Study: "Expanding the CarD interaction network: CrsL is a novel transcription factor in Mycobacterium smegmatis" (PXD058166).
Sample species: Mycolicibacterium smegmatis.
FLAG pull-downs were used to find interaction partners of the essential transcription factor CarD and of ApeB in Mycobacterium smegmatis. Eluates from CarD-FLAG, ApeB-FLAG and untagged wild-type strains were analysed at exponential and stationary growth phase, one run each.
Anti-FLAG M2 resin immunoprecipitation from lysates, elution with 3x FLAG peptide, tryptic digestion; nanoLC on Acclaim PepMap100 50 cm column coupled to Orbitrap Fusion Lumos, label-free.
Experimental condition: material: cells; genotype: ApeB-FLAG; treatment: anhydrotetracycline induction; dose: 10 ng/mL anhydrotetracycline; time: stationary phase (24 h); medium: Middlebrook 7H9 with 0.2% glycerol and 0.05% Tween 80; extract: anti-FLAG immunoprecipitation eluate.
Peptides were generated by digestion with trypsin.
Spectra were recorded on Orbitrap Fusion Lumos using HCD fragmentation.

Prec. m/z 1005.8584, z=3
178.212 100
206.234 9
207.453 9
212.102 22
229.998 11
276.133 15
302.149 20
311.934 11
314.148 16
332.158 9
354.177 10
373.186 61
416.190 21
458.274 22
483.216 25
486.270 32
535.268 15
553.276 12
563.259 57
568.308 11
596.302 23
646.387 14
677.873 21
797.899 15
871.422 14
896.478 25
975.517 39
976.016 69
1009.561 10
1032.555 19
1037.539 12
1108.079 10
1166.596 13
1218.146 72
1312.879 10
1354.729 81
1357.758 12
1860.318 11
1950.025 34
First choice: GTAFGFPFGALPAGGAELPTFLSYITEKR (possible, 60%)
Peak annotations: 212.102: b3-18 | 276.133: int. AFG | 302.149: int. GFP | 354.177: int. PAGGA | 373.186: int. PFGA | 416.190: b5-18 | 483.216: int. PAGGAE | 486.270: int. PFGAL | 563.259: b6-18 | 646.387: y5 | 677.873: y11^2 | 896.478: y7 | 975.517: y18^2 | 976.016: y18^2+i | 1009.561: y8 | 1218.146: y23^2 | 1354.729: y11 | 1950.025: y18